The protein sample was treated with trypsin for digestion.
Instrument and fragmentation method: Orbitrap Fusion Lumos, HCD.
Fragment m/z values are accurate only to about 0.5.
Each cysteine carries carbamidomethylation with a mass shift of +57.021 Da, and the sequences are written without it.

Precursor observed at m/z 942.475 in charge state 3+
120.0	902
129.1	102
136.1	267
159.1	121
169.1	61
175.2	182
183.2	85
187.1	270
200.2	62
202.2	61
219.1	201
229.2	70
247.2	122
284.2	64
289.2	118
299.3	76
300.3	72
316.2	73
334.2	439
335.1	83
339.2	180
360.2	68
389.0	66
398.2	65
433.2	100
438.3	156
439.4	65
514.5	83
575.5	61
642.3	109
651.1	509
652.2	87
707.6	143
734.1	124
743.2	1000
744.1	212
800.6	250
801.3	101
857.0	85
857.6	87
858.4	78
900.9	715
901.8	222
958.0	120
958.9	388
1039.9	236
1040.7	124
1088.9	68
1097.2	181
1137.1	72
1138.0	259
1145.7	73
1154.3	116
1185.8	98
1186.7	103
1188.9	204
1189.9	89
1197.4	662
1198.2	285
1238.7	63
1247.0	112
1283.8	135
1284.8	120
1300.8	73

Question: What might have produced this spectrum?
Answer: DAFVSNNYDSLDALPAGSIVGTSSLRR
Confidence: 99%

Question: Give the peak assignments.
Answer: 120.0 F immonium, 136.1 Y immonium, 159.1 a2, 169.1 b2-H2O, 175.2 y1, 187.1 b2, 316.2 b3-H2O, 334.2 b3, 360.2 y6^2, 389.0 y7^2, 433.2 b4, 438.3 y8^2, 651.1 y13^2, 707.6 y14^2, 734.1 y15-H2O^2, 743.2 y15^2, 800.6 y16^2, 857.0 y17^2, 900.9 y18^2, 958.0 y19^2, 1039.9 y20^2, 1185.8 y12-H2O, 1186.7 y12-NH3, 1197.4 y23^2, 1247.0 y24^2, 1300.8 y13

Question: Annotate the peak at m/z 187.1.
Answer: That's b2 at m/z 187.1, in other words the first 2 residues (DA), charge 1+.